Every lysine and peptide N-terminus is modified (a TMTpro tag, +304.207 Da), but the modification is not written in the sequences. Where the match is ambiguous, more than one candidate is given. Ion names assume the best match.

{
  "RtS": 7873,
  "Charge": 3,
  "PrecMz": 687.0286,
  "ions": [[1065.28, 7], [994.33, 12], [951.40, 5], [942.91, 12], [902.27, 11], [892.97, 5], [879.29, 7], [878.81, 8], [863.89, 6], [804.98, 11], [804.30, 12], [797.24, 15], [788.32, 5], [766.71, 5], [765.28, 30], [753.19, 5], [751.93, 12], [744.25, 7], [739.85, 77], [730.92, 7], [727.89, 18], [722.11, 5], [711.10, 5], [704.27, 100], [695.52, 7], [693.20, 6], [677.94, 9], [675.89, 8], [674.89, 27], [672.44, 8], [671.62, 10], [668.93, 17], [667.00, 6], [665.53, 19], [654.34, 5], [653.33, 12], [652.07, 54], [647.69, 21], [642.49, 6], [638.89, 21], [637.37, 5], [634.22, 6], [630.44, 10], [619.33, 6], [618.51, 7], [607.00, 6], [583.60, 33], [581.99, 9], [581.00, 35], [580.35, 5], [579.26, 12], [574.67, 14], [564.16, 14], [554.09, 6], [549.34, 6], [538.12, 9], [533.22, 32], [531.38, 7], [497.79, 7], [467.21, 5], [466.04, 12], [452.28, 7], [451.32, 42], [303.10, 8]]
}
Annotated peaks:
- y2, 303.10
- y3, 466.04
- y8²⁺, 497.79
- b2, 531.38
- b6²⁺, 533.22
- b7-H2O²⁺, 574.67
- y9²⁺, 579.26
- y4, 581.00
- y4+i, 581.99
- b7²⁺, 583.60
- b8-H2O²⁺, 638.89
- b8²⁺, 647.69
- y5, 652.07
- b9²⁺, 704.27
- b10²⁺, 739.85
- y6, 765.28
- b11²⁺, 797.24
- b12²⁺, 878.81
- b5, 902.27
- b13²⁺, 942.91
- y8, 994.33
- b6, 1065.28
Possible peptides:
1. LLENQYTQIADYQR - almost certain
Mods: only the fixed ones
Elemental formula: C85[13C]7H144N22[15N]2O29
Calculated monoisotopic mass: 2058.0707 Da
Measured neutral mass: 2058.064 Da

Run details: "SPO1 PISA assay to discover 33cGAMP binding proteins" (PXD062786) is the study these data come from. The sample material stems from Bacillus phage SPO1. Proteolysis was carried out with trypsin. The peptide ions were fragmented by CID; the mass spectrometer was Orbitrap Eclipse. Fragment m/z values are accurate only to about 0.5.